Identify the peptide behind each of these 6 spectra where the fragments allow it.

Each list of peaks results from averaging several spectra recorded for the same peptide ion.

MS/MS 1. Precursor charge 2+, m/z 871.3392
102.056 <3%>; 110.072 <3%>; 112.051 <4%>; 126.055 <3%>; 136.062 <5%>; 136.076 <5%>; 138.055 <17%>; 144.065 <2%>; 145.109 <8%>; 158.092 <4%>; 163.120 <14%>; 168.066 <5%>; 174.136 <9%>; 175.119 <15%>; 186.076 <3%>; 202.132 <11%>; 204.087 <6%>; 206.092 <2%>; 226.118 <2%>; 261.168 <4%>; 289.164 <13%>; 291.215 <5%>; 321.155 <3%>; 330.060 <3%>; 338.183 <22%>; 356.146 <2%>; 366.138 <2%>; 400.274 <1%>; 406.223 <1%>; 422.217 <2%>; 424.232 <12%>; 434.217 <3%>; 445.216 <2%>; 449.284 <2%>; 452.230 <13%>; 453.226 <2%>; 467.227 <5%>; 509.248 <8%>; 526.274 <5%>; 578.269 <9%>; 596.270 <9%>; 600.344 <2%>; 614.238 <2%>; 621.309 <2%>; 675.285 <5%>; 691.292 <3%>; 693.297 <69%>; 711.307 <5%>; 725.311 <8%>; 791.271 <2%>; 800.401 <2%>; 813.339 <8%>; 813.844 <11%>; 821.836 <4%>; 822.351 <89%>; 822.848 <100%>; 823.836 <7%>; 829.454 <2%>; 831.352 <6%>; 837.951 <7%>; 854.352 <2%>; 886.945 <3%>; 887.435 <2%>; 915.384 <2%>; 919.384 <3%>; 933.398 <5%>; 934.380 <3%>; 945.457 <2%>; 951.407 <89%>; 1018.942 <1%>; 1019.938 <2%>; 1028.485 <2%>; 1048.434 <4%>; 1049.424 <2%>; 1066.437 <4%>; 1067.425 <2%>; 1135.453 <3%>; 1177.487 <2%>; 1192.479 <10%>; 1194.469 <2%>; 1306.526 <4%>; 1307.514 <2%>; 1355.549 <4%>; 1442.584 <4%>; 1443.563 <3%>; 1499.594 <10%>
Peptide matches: {"(itraq4)-GSYGS(ph)DPEEEEYR": "confident, 99%"}
Identified fragments: 175.12 is y1, 338.18 is y2, 467.23 is y3, 596.27 is y4, 725.31 is y5, 854.35 is y6, 951.41 is y7, 1066.44 is y8, 202.13 is b1, 289.16 is b2, 452.23 is b3, 509.25 is b4, 791.27 is b6, 158.09 is y1-NH3, 321.16 is y2-NH3, 933.40 is y7-H2O, 934.38 is y7-NH3, 1135.45 is y9-H3PO4, 1192.48 is y10-H3PO4, 1355.55 is y11-H3PO4, 1442.58 is y12-H3PO4, 434.22 is b3-H2O, 578.27 is b5-H3PO4, 693.30 is b6-H3PO4, 919.38 is b8-H3PO4, 1048.43 is b9-H3PO4, 1177.49 is b10-H3PO4, 1306.53 is b11-H3PO4, 174.14 is a1, 261.17 is a2, 424.23 is a3, 822.35 is parent-H3PO4++, 356.15 is int(PEE), 614.24 is int(PEEEE), 102.06 is imm(E), 136.08 is imm(Y), 145.11 is intact tag, 453.23 is b3 M+1, 822.85 is parent-H3PO4++ M+1, 1049.42 is b9-H3PO4 M+1, 1067.43 is y8 M+1, 1307.51 is b11-H3PO4 M+1

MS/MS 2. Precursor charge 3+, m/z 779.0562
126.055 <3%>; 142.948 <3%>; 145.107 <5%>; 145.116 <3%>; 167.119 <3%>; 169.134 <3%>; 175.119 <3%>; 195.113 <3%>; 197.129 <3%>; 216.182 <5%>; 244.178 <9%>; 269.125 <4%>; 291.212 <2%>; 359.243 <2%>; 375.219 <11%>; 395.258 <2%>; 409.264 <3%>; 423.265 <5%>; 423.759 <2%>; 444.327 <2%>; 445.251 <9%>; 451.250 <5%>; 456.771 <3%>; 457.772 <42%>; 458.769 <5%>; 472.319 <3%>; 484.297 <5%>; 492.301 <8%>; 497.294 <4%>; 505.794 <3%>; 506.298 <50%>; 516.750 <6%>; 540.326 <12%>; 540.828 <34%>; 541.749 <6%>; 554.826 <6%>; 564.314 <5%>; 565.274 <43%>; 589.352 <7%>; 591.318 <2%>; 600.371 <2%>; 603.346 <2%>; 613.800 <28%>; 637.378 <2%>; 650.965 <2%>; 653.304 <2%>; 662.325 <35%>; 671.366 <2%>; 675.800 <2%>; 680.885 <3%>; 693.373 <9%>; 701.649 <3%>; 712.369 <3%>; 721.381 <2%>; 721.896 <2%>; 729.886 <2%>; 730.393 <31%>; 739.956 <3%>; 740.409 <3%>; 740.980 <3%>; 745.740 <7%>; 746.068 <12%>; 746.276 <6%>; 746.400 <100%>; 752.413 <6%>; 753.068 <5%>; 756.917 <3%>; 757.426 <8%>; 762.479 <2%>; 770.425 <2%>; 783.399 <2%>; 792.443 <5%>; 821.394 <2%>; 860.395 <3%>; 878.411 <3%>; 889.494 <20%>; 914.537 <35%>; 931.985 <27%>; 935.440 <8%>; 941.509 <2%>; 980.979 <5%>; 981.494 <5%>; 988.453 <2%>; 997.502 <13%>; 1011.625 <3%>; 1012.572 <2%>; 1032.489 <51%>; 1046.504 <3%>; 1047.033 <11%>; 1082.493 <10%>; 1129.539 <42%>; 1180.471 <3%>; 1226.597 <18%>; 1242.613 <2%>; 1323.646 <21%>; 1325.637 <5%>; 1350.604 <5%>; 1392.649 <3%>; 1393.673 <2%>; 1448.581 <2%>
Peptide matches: {"(itraq4)-VMPTK(itraq4)S(ph)PPPPGGGSLGMNSR": "confident, 98%"}
Identified fragments: 175.12 is y1, 821.39 is y8, 878.41 is y9, 935.44 is y10, 1032.49 is y11, 516.75 is y11++, 1129.54 is y12, 565.27 is y12++, 1226.60 is y13, 613.80 is y13++, 1323.65 is y14, 662.33 is y14++, 980.98 is y18++, 1046.50 is y19++, 244.18 is b1, 375.22 is b2, 423.27 is b5++, 860.40 is y9-H2O, 931.99 is y18-H3PO4++, 997.50 is y19-H3PO4++, 914.54 is b6-H3PO4, 457.77 is b6-H3PO4++, 506.30 is b7-H3PO4++, 554.83 is b8-H3PO4++, 603.35 is b9-H3PO4++, 216.18 is a1, 746.40 is parent-H3PO4+++, 167.12 is int(PP-CO), 195.11 is int(PP), 269.13 is int(PGGG), 145.11 is intact tag, 423.76 is b5++ M+1, 981.49 is y18++ M+1

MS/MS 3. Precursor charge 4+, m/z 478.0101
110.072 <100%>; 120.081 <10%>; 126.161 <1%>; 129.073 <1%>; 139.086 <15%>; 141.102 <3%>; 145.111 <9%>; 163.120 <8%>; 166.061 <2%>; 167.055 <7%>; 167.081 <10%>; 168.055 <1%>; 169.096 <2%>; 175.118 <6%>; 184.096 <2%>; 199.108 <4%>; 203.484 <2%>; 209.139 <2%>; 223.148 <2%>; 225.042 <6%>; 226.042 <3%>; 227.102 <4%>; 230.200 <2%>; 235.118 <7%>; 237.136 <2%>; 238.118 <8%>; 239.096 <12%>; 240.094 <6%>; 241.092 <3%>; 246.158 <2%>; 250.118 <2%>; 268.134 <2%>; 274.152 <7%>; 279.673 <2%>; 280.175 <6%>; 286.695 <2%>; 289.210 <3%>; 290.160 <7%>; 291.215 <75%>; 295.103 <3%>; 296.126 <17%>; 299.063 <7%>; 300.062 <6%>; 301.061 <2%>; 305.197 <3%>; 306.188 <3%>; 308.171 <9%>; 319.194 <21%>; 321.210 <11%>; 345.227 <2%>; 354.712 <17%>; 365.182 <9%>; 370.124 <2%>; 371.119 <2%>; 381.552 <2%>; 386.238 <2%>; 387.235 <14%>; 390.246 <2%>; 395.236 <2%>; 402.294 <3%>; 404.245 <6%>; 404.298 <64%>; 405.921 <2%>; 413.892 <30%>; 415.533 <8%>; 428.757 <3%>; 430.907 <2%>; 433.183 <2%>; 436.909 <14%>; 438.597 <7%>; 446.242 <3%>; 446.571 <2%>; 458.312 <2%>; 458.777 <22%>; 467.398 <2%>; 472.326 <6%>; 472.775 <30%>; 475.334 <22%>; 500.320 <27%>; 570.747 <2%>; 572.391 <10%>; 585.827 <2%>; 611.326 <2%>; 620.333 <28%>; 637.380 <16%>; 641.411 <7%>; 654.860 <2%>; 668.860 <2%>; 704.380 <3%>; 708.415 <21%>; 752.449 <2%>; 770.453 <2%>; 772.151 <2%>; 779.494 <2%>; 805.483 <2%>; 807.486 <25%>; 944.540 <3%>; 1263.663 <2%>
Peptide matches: {"(itraq4)-ELLHAVHPES(ph)PALK(itraq4)": "confident, 99%"}
Identified fragments: 291.22 is y1, 404.30 is y2, 475.33 is y3, 572.39 is y4, 286.70 is y4++, 274.15 is b1, 387.24 is b2, 500.32 is b3, 637.38 is b4, 319.19 is b4++, 708.42 is b5, 354.71 is b5++, 807.49 is b6, 404.25 is b6++, 944.54 is b7, 472.78 is b7++, 585.83 is b9++, 458.31 is y3-NH3, 641.41 is y5-H3PO4, 321.21 is y5-H3PO4++, 770.45 is y6-H3PO4, 395.24 is b6-H2O++, 620.33 is b10-H3PO4++, 668.86 is b11-H3PO4++, 704.38 is b12-H3PO4++, 246.16 is a1, 472.33 is a3, 779.49 is a6, 141.10 is int(PA-CO), 169.10 is int(PA), 199.11 is int(PE-CO), 209.14 is int(VH-CO), 227.10 is int(PE), 235.12 is int(HP), 237.14 is int(VH), 308.17 is int(HAV), 110.07 is imm(H), 145.11 is intact tag

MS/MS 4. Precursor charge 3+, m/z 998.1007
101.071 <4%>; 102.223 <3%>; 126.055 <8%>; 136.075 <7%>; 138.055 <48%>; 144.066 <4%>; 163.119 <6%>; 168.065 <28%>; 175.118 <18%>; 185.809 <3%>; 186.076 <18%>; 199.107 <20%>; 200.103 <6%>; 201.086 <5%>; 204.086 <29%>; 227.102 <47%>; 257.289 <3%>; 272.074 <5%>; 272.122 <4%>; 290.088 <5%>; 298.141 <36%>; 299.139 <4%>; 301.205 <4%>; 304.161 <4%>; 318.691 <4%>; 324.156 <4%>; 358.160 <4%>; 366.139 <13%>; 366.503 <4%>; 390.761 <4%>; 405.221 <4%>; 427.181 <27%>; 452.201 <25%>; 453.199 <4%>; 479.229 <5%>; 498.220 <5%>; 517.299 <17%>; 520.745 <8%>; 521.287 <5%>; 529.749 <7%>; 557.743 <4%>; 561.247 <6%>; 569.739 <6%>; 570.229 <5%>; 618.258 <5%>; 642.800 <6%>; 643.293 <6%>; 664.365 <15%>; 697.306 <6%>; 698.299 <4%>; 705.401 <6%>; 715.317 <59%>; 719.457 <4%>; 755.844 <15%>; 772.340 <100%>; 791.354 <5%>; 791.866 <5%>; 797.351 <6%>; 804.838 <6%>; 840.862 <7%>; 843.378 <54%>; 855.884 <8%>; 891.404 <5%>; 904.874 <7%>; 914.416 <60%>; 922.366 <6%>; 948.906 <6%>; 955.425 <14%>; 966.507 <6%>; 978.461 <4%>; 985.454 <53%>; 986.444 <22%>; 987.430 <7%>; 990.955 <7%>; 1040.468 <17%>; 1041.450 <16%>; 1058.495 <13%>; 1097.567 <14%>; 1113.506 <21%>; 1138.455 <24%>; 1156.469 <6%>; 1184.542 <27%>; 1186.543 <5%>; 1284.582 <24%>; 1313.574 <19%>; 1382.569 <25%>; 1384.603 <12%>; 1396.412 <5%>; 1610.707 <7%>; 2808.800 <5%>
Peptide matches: {"(itraq4)-RFS(ph)FC(cam)FSPEPEAEAQAAAGPGPC(cam)ER": "probable, 90%", "(itraq4)-RFSFC(cam)FS(ph)PEPEAEAQAAAGPGPC(cam)ER": "unlikely, 5%"}
Identified fragments, taking the likeliest candidate: 175.12 is y1, 304.16 is y2, 561.25 is y4, 618.26 is y5, 715.32 is y6, 358.16 is y6++, 772.34 is y7, 843.38 is y8, 914.42 is y9, 985.45 is y10, 1113.51 is y11, 1184.54 is y12, 1313.57 is y13, 1384.60 is y14, 1610.71 is y16, 301.21 is b1, 922.37 is b5, 1156.47 is b7, 1382.57 is b9, 804.84 is b11++, 904.87 is b13++, 144.07 is y2-NH3++, 272.12 is y4-H2O++, 697.31 is y6-H2O, 698.30 is y6-NH3, 797.35 is y16-NH3++, 517.30 is b3-H3PO4, 299.14 is b3-H2O++, 664.37 is b4-H3PO4, 1058.50 is b7-H3PO4, 1138.46 is b7-H2O, 529.75 is b7-H3PO4++, 569.74 is b7-H2O++, 570.23 is b7-NH3++, 1284.58 is b9-H3PO4, 642.80 is b9-H3PO4++, 755.84 is b11-H3PO4++, 791.35 is b12-H3PO4++, 855.88 is b13-H3PO4++, 891.40 is b14-H3PO4++, 955.43 is b15-H3PO4++, 990.96 is b16-H3PO4++, 199.11 is int(PE-CO), 200.10 is int(AQ), 201.09 is int(EA), 227.10 is int(PE), 298.14 is int(PEA), 324.16 is int(PEP), 427.18 is int(EPEA), 453.20 is int(PEPE), 498.22 is int(PEAEA), 101.07 is imm(Q), 643.29 is b9-H3PO4++ M+1, 791.87 is b12-H3PO4++ M+1, 986.44 is y10 M+1

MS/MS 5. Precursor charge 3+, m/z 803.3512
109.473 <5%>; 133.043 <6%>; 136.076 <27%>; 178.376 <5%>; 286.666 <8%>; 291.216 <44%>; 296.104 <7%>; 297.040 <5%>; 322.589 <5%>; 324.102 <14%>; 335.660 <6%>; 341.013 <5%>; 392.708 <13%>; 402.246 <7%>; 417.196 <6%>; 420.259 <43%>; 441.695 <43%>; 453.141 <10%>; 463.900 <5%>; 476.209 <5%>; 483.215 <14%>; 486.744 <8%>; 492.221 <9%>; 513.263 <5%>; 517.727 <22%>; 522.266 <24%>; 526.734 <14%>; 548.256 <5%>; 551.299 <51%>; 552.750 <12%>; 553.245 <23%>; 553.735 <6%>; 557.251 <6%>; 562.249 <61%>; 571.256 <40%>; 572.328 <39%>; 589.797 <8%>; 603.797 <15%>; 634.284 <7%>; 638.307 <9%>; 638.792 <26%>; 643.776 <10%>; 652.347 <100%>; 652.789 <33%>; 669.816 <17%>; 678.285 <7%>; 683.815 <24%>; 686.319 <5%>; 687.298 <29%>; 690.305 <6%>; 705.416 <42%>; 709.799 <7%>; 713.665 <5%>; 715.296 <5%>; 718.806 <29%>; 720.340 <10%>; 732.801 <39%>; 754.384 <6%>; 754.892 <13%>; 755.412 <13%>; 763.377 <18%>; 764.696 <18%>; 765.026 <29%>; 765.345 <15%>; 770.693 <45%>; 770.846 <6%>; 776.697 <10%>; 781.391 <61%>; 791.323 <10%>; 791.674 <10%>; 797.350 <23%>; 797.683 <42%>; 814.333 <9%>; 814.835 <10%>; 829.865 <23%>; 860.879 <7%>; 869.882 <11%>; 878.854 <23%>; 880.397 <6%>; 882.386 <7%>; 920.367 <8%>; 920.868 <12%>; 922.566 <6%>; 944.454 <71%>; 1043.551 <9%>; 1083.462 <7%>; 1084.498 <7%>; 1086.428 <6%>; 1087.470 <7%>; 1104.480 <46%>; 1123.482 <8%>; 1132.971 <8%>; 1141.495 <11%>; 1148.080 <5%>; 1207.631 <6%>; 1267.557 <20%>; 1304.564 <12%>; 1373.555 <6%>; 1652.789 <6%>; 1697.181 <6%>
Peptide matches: {"(itraq4)-TTRS(ph)PDTSAYC(cam)YETMEK(itraq4)": "likely, 65%", "(itraq4)-T(ph)TRSPDTSAYC(cam)YETMEK(itraq4)": "unlikely, 20%", "(itraq4)-TT(ph)RSPDTSAYC(cam)YETMEK(itraq4)": "unlikely, 10%"}
Identified fragments, taking the likeliest candidate: 291.22 is y1, 420.26 is y2, 551.30 is y3, 652.35 is y4, 781.39 is y5, 944.45 is y6, 1104.48 is y7, 552.75 is y7++, 1267.56 is y8, 634.28 is y8++, 869.88 is y13++, 335.66 is b4++, 882.39 is b6, 441.70 is b6++, 492.22 is b7++, 1141.50 is b9, 571.26 is b9++, 1304.56 is b10, 652.79 is b10++, 732.80 is b11++, 814.33 is b12++, 878.85 is b13++, 402.25 is y2-H2O, 763.38 is y5-H2O, 1087.47 is y7-NH3, 860.88 is y13-H2O++, 572.33 is b4-H3PO4, 286.67 is b4-H3PO4++, 392.71 is b6-H3PO4++, 483.22 is b7-H2O++, 486.74 is b8-H3PO4++, 526.73 is b8-H2O++, 1123.48 is b9-H2O, 522.27 is b9-H3PO4++, 562.25 is b9-H2O++, 603.80 is b10-H3PO4++, 643.78 is b10-H2O++, 683.82 is b11-H3PO4++, 765.35 is b12-H3PO4++, 829.87 is b13-H3PO4++, 880.40 is b14-H3PO4++, 920.37 is b14-H2O++, 920.87 is b14-NH3++, 770.69 is parent-H3PO4+++, 797.35 is parent-H2O+++, 797.68 is parent-NH3+++, 296.10 is int(YC(cam)-CO), 324.10 is int(YC(cam)), 453.14 is int(C(cam)YE), 133.04 is imm(C(cam)), 136.08 is imm(Y), 814.84 is b12++ M+1

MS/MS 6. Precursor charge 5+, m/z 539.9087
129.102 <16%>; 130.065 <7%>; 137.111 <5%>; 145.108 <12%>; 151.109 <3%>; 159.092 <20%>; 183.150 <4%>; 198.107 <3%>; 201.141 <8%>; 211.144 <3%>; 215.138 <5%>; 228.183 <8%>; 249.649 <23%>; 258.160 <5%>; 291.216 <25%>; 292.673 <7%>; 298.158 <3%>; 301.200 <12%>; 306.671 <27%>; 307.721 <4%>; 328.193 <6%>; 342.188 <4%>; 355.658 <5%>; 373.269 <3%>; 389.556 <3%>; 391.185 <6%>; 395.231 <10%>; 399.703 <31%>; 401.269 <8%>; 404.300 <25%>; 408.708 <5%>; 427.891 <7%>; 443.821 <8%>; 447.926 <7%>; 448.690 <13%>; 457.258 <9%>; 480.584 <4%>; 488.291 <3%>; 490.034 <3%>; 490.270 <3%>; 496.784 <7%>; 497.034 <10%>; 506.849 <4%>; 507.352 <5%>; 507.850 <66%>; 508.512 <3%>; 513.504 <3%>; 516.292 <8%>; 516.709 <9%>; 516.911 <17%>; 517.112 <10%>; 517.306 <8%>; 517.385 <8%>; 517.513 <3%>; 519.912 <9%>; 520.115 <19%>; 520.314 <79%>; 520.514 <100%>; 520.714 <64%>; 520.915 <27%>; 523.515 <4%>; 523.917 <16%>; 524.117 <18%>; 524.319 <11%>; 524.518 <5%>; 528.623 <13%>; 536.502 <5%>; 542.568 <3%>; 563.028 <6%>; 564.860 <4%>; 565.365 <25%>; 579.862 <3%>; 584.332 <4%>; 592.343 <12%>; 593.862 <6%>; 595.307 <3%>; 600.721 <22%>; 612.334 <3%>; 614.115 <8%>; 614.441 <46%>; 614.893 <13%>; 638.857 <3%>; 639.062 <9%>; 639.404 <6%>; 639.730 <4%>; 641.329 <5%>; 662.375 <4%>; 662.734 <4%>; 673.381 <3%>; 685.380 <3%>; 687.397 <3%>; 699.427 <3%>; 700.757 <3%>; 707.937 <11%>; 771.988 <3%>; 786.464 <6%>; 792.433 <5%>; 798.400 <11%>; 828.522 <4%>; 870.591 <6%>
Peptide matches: {"(itraq4)-RQS(ph)NADIK(itraq4)WVDGAK(itraq4)PLLK(itraq4)": "confident, 99%"}
Identified fragments: 291.22 is y1, 404.30 is y2, 517.39 is y3, 614.44 is y4, 307.72 is y4++, 443.82 is y5++, 507.85 is y7++, 565.37 is y8++, 614.89 is y9++, 707.94 is y10++, 563.03 is y11+++, 600.72 is y12+++, 639.06 is y13+++, 662.73 is y14+++, 700.76 is y15+++, 151.11 is b1++, 215.14 is b2++, 355.66 is b4++, 448.69 is b6++, 641.33 is b8++, 427.89 is b8+++, 699.43 is y10-NH3++, 249.65 is b3-H3PO4++, 612.33 is b4-H3PO4, 306.67 is b4-H3PO4++, 342.19 is b5-H3PO4++, 798.40 is b6-H3PO4, 399.70 is b6-H3PO4++, 592.34 is b8-H3PO4++, 685.38 is b9-H3PO4++, 792.43 is b11-H3PO4++, 401.27 is a2, 520.31 is parent-H3PO4^5, 536.50 is parent-NH3^5, 183.15 is int(PL-CO), 211.14 is int(PL), 516.29 is int(DGAK(itraq4)), 673.38 is int(K(itraq4)WVD), 687.40 is int(DIK(itraq4)W), 159.09 is imm(W), 145.11 is intact tag, 520.51 is parent-H3PO4^5 M+1, 520.71 is parent-H3PO4^5 M+2, 520.92 is parent-H3PO4^5 M+3, 639.40 is y13+++ M+1, 639.73 is y13+++ M+2

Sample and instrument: Biological source: Mus musculus. These are HCD spectra.